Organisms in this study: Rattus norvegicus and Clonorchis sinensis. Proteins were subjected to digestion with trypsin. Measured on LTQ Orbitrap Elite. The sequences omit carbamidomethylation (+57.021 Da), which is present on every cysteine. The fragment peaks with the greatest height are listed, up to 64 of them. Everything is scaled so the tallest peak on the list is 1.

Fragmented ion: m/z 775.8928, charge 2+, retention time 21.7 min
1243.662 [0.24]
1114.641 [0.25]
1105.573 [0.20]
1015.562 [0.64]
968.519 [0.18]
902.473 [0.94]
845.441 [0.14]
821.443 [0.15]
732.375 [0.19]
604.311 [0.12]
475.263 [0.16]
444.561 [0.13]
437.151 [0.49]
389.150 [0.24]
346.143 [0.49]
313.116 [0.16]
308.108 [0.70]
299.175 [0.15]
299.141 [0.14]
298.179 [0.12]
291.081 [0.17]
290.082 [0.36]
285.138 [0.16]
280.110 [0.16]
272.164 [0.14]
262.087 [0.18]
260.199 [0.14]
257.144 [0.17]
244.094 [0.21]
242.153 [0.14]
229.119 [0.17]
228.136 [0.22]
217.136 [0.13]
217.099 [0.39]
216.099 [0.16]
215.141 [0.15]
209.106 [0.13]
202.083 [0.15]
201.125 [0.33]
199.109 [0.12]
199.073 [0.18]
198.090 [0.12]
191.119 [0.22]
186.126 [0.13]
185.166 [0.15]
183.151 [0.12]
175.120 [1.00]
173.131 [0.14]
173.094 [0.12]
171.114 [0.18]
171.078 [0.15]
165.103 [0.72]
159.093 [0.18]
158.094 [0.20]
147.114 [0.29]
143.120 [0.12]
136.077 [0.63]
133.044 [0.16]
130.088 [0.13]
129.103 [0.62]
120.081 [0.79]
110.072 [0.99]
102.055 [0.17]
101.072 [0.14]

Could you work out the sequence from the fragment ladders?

Precursor m/z = 775.8928, charge = 2+, neutral mass = 1549.771 Da.

From the C-terminus, the y series, with water plus one proton (19.018) as its origin:
y1 175.120: +156.102 = R
y(n) 475.263: +300.143 = a stretch that the mass alone does not identify
y(n) 604.311: +129.048 = E
y(n) 732.375: +128.064 = Q
y(n) 845.441: +113.066 = L/I
y(n) 902.473: +57.032 = G
y(n) 1015.562: +113.089 = L/I
y(n) 1114.641: +99.079 = V
Spacing between the final y ion and MH+: 436.14 = a stretch that the mass alone does not identify

b fragments, read from the N-terminus, starting with one proton (1.007):
b2 308.108: +307.101 = a gap, perhaps C(+57.02) + F
b3 437.151: +129.043 = E

These steps get as far as [gap 307.101]EVLGLQE[gap 300.143]R, leaving the gaps open. Leu and Ile weigh the same, so both are written L.

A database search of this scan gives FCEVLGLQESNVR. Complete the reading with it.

The gap of 307.101 is FC(+57.02), calculated 307.099.
The gap of 300.143 is SNV, calculated 300.143.
The whole peptide comes to 1549.756 Da, against 1549.771 measured.

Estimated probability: 0.99
Fragment matches:
  175.120 y1
  475.263 y4
  604.311 y5
  732.375 y6
  845.441 y7
  902.473 y8
  1015.562 y9
  1114.641 y10
  1243.662 y11
  308.108 b2
  437.151 b3
  158.094 y1-NH3
  280.110 a2
  299.175 int(GLQ)
  389.150 int(CEV)
  101.072 immonium Q
  102.055 immonium E
  120.081 immonium F
  133.044 immonium C(cam)